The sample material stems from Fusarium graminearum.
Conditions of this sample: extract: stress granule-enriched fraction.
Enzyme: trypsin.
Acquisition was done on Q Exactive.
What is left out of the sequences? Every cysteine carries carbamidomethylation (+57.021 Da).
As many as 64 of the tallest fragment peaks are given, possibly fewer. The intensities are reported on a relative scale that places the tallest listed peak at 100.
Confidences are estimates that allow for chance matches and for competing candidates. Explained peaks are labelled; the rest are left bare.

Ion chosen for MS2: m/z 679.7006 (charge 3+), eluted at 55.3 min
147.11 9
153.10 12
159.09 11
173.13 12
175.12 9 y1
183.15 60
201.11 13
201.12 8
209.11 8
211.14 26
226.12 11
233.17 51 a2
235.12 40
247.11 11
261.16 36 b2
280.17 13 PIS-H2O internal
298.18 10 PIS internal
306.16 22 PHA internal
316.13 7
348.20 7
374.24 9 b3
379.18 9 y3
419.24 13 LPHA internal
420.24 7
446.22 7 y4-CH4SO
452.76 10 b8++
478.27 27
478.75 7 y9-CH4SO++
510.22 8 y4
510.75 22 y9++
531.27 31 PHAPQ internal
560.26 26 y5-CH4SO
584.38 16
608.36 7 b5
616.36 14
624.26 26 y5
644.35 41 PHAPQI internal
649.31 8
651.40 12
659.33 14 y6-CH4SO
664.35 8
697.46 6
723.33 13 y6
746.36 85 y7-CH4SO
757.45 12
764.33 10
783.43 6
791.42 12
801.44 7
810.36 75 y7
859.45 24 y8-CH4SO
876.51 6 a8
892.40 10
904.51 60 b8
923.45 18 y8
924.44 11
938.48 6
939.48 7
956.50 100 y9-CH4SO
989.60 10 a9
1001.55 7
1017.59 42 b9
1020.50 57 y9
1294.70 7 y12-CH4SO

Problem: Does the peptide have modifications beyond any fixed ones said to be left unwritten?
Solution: Modified: yes (oxidation on M17).

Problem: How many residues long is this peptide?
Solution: The peptide is 18 residues long.

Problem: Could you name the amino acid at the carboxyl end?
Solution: Arginine, R.

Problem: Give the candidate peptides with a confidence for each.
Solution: FILPHAPQIPISVNMGM(ox)R - 85%; alternatively FILPHAPQIPISVNM(ox)GMR - 10%

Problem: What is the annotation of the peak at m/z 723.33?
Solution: The annotation at m/z 723.33 is y6, which stands for the last 6 residues (VNMGMR), charge 1+.

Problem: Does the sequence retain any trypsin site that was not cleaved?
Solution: Zero.